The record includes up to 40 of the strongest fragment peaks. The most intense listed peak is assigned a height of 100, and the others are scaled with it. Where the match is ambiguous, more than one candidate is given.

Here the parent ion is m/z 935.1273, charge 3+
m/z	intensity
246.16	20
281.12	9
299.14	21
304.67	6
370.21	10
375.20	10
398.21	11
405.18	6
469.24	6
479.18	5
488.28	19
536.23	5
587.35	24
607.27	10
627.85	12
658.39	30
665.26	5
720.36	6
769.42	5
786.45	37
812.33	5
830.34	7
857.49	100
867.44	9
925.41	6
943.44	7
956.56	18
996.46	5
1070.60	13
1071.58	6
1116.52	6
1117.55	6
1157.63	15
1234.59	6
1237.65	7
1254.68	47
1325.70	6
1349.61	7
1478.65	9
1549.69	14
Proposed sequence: ASYTMEFLKYDEAPSNVAQAVIEAR - 99%
PTMs: none
Calculated monoisotopic mass: 2802.3534 Da
Intensity explained: 85%
Bond coverage: 15 of 24
Residues whose order the peaks leave open: A1-F7, L8-Y10, A24-R25
Matched peaks: 246.16 (y2), 281.12 (int PSN-H2O), 299.14 (int PSN), 370.21 (int VAQA), 375.20 (y3), 405.18 (b4-H2O), 469.24 (int PSNVA), 479.18 (int YDEA), 488.28 (y4), 587.35 (y5), 627.85 (y12++), 658.39 (y6), 665.26 (b6-H2O), 769.42 (y7-NH3), 786.45 (y7), 812.33 (b7-H2O), 830.34 (b7), 857.49 (y8), 925.41 (b8-H2O), 956.56 (y9), 1070.60 (y10), 1157.63 (y11), 1234.59 (b10), 1237.65 (y12-NH3), 1254.68 (y12), 1349.61 (b11), 1478.65 (b12), 1549.69 (b13)

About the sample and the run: The proteins underwent trypsin digestion. Recorded with HCD fragmentation (instrument: Q Exactive).